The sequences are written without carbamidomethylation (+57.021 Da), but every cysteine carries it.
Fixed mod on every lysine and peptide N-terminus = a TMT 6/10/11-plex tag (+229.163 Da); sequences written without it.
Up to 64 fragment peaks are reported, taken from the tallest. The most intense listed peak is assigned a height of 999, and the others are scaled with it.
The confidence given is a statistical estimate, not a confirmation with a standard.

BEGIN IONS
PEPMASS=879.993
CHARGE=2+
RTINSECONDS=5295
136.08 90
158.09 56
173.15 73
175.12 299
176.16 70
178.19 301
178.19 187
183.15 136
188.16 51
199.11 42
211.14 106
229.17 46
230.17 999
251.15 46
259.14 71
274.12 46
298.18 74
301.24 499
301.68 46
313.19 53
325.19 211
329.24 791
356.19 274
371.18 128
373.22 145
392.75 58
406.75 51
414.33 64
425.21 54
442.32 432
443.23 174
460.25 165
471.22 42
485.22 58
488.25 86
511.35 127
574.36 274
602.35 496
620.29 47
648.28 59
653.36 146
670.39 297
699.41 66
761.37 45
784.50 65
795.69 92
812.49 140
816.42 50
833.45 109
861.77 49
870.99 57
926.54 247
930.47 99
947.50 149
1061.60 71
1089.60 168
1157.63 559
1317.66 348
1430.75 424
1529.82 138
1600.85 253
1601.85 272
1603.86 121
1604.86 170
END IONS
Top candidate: VLCPINYPLSPTR, 99%
Explained intensity: 78%
Bond coverage: 10 of 12
Protein: E3 ubiquitin-protein ligase TRIM47 (TRIM47, Q96LD4)
Protein positions: 452-464
Species: Homo sapiens
Precursor neutral mass: 1757.971 Da
Residues the ladder does not order: P8-L9, P11-T12
Fragment matches: 136.08 is Y immonium, 158.09 is y1-NH3, 175.12 is y1, 183.15 is int(PI-CO), 199.11 is int(PT), 211.14 is int(PI), 230.17 is whole tag, 259.14 is y2-NH3, 274.12 is int(LC), 298.18 is int(PLS), 301.24 is a1, 325.19 is int(PIN), 329.24 is b1, 356.19 is y3-NH3, 371.18 is int(LCP), 373.22 is y3, 414.33 is a2, 442.32 is b2, 443.23 is y4-NH3, 460.25 is y4, 485.22 is int(CPIN), 488.25 is int(PINY), 574.36 is a3, 602.35 is b3, 653.36 is y6-NH3, 670.39 is y6, 699.41 is b4, 784.50 is a5, 812.49 is b5, 816.42 is y7-NH3, 833.45 is y7, 870.99 is p-H2O 2+, 926.54 is b6, 930.47 is y8-NH3, 947.50 is y8, 1061.60 is a7, 1089.60 is b7, 1157.63 is y10, 1317.66 is y11, 1430.75 is y12

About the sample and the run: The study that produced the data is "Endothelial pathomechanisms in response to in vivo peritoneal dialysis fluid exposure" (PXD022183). The sample was taken from Homo sapiens. The study examines how exposure to conventional glucose-based peritoneal dialysis fluid changes the proteome of peritoneal vascular endothelium. Omental arterioles were micro-dissected from biopsies of children on peritoneal dialysis and of age-matched controls with normal renal function, then compared by TMT multiplexed proteomics; a parallel in vitro endothelial cell model tested dialysis fluid with and without alanyl-glutamine. The digest was prepared with trypsin. Mass spectrometer: Q Exactive. Fragmentation method: HCD.